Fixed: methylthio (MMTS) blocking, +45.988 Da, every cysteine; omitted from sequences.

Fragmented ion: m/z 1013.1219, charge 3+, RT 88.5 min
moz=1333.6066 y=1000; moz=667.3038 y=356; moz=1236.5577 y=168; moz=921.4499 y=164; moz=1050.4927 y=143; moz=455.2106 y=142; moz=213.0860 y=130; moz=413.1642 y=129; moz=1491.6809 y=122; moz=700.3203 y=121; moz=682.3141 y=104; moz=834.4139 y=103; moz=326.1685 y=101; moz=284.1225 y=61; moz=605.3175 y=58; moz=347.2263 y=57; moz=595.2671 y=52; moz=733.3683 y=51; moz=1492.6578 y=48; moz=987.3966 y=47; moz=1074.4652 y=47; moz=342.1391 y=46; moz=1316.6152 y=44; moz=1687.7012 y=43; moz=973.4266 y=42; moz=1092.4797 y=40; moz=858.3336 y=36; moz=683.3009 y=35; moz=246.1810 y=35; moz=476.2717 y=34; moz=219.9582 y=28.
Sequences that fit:
1. NSSATGSIGSETPDLEGTPGEESTQEETVK (0.90)
Elemental formula: C122H197N33O57; Mass error: -3.0 ppm; Intensity explained: 88%; Backbone bonds with an ion: 12 of 29; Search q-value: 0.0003; Protein match: Binder of USO1 and GRH1 protein 1 (BUG1, Q12191); Organism: Saccharomyces cerevisiae; Precursor neutral mass: 3036.344 Da; Order taken from the database: N1-T12, P13-E16, G17-T18, G20-E21, V29-K30
Marked peaks: 1333.6066 y12, 667.3038 y12^2, 1236.5577 y11, 921.4499 y8, 1050.4927 y9, 455.2106 int PDLE, 213.0860 int PD, 413.1642 int PGEE, 1491.6809 y14, 700.3203 b8-H2O, 834.4139 y7, 326.1685 int PDL, 284.1225 int PGE, 605.3175 y5, 347.2263 y3, 733.3683 y6, 1074.4652 b12-H2O, 342.1391 b4-H2O, 973.4266 b11-H2O, 1092.4797 b12, 246.1810 y2, 476.2717 y4

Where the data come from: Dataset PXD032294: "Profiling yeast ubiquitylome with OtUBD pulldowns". Organism of origin: Saccharomyces cerevisiae. Sample details: material: whole cell lysate, affinity pulldown eluate; medium: YPD; time: mid-exponential phase. Protein digestion was performed with trypsin. The spectra were recorded on Q Exactive.